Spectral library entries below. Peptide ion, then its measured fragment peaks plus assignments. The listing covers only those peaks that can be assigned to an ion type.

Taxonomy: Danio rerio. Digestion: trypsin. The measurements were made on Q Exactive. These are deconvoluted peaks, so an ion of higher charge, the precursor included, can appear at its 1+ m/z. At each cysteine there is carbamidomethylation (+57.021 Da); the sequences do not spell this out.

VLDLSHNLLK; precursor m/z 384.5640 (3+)
(201.123 100) int LS
(711.413 94) y(6)
(185.165 69) a(2)
(147.113 62) y(1)
(130.086 49) y(1)-NH3
(129.102 42) y(1)-H2O
(939.524 40) y(8)
(824.498 38) y(7)
(624.382 37) y(5)
(229.118 32) int LD
(452.224 30) int LSHN
(110.071 25) immonium H
(1052.610 21) y(9)
(260.196 16) y(2)
(487.323 16) y(4)
(225.098 15) int SH
(339.141 14) int SHN
(213.160 13) b(2)
(183.113 13) int LS-H2O
(252.109 8) int HN
Confidence: 0.99

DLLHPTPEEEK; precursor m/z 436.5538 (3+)
(201.123 100) a(2)
(829.389 46) y(7)
(110.071 40) immonium H
(129.102 35) y(1)-H2O
(130.086 29) y(1)-NH3
(631.292 28) y(5)
(147.112 25) y(1)
(966.450 8) y(8)
(229.118 7) b(2)
(356.145 7) int PEE
(258.145 7) y(2)-H2O
(348.203 7) int LHP
(102.055 6) immonium E
Confidence: 0.99

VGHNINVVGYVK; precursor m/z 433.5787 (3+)
(136.076 100) immonium Y
(466.266 85) y(4)
(635.327 56) b(6)
(565.333 43) y(5)
(147.113 41) y(1)
(129.103 25) a(2)
(246.181 22) y(2)
(734.392 21) b(7)
(320.160 20) int VGY
(221.092 19) int GY
(110.072 19) immonium H
(408.200 18) b(4)
(228.134 17) int NI
(130.086 17) y(1)-NH3
(618.298 13) b(6)-NH3
(521.284 11) b(5)
(193.097 10) int GY-CO
(294.155 6) b(3)
(664.407 6) y(6)
(195.088 6) int GH
(309.131 5) int GHN
Confidence: 0.99